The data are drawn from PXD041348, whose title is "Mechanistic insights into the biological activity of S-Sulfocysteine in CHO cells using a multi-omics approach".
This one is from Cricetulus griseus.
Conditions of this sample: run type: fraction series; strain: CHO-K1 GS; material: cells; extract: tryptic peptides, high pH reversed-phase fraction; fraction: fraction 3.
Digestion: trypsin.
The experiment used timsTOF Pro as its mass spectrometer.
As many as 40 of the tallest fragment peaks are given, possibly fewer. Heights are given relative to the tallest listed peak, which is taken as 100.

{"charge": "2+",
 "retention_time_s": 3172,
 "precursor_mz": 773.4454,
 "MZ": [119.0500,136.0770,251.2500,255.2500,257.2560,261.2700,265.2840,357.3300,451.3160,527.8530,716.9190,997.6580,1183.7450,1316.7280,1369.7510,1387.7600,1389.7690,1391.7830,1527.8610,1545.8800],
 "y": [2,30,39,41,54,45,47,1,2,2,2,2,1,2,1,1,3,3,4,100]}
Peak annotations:
| m/z | ion |
|---|---|
| 451.32 | y1 |
| 997.66 | y4 |
| 527.85 | y5^2 |
| 716.92 | y8^2 |
| 1545.88 | precursor |
| 136.08 | Imm-Y |
Top hit: [Acetyl]-AYSQGGGK[TMTpro]K[TMTpro] (prob. 90%)
Mass error: -2.9 ppm
Explained intensity: 36%
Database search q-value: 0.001